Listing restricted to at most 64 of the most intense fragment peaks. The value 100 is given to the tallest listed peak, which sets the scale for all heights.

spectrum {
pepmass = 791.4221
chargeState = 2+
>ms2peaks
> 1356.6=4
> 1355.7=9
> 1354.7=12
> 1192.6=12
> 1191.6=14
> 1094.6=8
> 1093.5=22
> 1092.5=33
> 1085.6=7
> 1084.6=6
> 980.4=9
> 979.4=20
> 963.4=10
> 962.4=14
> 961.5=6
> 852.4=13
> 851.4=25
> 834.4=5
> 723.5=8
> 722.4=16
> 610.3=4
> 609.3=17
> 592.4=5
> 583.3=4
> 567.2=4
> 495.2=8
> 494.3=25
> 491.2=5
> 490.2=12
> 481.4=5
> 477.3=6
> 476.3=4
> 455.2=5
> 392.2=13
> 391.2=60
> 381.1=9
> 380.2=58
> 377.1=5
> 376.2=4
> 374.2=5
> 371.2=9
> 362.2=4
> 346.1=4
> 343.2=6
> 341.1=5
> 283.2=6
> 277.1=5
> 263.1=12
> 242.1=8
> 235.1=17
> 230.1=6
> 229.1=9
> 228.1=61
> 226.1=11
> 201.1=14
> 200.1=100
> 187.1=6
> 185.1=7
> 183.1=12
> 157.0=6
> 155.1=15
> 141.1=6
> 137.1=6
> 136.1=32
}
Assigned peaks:
Y immonium: 136.1
y1: 155.1
a2: 200.1
y2: 226.1
b2: 228.1
y3: 283.2
y4-H2O: 362.2
b3-NH3: 374.2
y4: 380.2
y4 isotope: 381.1
b3: 391.2
b3 isotope: 392.2
y5-H2O: 476.3
y5-NH3: 477.3
b4: 490.2
b4 isotope: 491.2
y5: 494.3
y5 isotope: 495.2
y6-NH3: 592.4
y6: 609.3
y6 isotope: 610.3
y7: 722.4
y7 isotope: 723.5
y8-NH3: 834.4
y8: 851.4
y8 isotope: 852.4
y9-H2O: 961.5
y9-NH3: 962.4
y9-NH3 isotope: 963.4
y9: 979.4
y9 isotope: 980.4
y10: 1092.5
y10 isotope: 1093.5
y11: 1191.6
y11 isotope: 1192.6
y12: 1354.7
y12 isotope: 1355.7
b12: 1356.6
Call: NIYVLQELDNPGAK[Label:13C(6)15N(2)]
ID confidence: 99%
Competing matches: none
PTMs: a heavy SILAC label on K14
Formula: C64[13C]6H112N16[15N]2O23
Monoisotopic mass: 1580.8290 Da
Precursor mass error: +0.4 ppm
Cleavages seen: 12 of 13
Protein: X-ray repair cross-complementing protein 6 (XRCC6, P12956)
Position in protein: 101-114
Protein's organism: Homo sapiens
Residues whose order the peaks leave open: N1-I2

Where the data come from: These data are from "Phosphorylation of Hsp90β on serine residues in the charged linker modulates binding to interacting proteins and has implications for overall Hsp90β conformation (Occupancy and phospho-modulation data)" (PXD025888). Sample species: Homo sapiens. Instrument used: Orbitrap Fusion. The fragment scans are low resolution (about ±0.5 m/z).